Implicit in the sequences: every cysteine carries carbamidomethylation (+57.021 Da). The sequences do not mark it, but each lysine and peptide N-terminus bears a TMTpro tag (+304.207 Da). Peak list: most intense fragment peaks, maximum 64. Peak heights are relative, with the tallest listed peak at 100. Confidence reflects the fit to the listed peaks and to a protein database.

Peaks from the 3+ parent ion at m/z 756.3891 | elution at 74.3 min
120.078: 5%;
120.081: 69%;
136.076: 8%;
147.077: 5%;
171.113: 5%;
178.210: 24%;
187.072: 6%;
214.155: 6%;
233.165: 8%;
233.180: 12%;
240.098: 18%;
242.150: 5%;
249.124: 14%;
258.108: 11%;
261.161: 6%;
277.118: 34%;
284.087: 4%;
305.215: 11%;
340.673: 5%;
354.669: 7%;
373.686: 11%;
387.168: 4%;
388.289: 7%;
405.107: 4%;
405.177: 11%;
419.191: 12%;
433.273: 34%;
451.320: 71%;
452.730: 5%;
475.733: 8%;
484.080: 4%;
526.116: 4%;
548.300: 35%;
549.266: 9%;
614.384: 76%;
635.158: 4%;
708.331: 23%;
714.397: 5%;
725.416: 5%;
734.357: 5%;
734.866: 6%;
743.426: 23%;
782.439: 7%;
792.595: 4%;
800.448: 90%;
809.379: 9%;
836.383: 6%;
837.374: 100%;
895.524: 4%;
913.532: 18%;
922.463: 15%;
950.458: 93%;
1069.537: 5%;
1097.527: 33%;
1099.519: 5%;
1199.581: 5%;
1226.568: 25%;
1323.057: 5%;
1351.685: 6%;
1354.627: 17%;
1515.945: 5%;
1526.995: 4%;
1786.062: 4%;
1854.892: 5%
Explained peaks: 451.320 y1 +K, 614.384 y2 +Y, 743.426 y3 +E, 800.448 y4 +G, 913.532 y5 +L, 433.273 b1 +Q, 548.300 b2 +N[Deamidated], 708.331 b3 +C, 837.374 b4 +E, 950.458 b5 +L, 1097.527 b6 +F, 1226.568 b7 +E, 1354.627 b8 +Q, 725.416 y3-H2O, 782.439 y4-H2O, 895.524 y5-H2O, 809.379 a4, 922.463 a5, 1069.537 a6, 171.113 int LG, 187.072 int GE, 214.155 int QL-CO, 233.165 int LF-CO, 240.098 int EQ-H2O, 242.150 int QL, 249.124 int FE-CO, 258.108 int EQ, 261.161 int LF, 277.118 int FE, 387.168 int FEQ-H2O, 405.107 int N[Deamidated]CE, 405.177 int FEQ, 120.081 Imm-F, 136.076 Imm-Y, 305.215 intact tag
Sequence: QN[Deamidated]CELFEQLGEYK
Probability correct: 0.99
Alternatives: none close
Modified residues: deamidation on N2
Elemental formula: C88[13C]14H157N19[15N]4O32S
Precursor mass error: +0.8 ppm
Matched intensity: 83%
Cleavages seen: 12 of 12
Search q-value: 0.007
Protein's organism: Homo sapiens
Observed mass: 2266.145 Da

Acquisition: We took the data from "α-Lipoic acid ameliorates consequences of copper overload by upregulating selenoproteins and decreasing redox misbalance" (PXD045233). The sample was obtained from Mus musculus. Sample details: strain: 3T3-L1; material: preadipocytes; method: TMTpro labelling, no fractionation. The digesting enzyme was trypsin. Fragmented by HCD.